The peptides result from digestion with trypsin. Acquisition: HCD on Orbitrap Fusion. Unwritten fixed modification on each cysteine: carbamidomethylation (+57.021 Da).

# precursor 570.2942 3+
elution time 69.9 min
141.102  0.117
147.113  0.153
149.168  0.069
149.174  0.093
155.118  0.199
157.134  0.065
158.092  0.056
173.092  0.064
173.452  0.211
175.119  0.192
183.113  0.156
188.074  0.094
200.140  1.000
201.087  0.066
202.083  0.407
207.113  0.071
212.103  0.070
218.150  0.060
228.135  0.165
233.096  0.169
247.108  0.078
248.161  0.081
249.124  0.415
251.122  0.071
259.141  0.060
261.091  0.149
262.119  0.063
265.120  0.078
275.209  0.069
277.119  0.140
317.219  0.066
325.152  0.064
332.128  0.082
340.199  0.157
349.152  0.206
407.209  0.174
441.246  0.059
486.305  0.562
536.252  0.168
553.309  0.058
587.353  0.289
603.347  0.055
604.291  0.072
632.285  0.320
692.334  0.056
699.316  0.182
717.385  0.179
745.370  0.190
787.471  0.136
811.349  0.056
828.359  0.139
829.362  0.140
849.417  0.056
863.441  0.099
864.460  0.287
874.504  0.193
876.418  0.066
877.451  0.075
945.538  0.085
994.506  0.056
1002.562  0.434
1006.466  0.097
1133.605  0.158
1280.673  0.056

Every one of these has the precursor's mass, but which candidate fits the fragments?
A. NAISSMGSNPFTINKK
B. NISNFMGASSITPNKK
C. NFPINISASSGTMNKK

B.

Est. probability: 99%
Explained peaks: {"200.140": "a(2)", "486.305": "y(4)", "1002.562": "y(10)", "587.353": "y(5)", "349.152": "int(SNF)", "874.504": "y(8)", "228.135": "b(2)", "1133.605": "y(11)", "340.199": "int(PNK)", "147.113": "y(1)", "787.471": "y(7)", "945.538": "y(9)", "275.209": "y(2)", "441.246": "int(TPNK)", "1280.673": "y(12)"}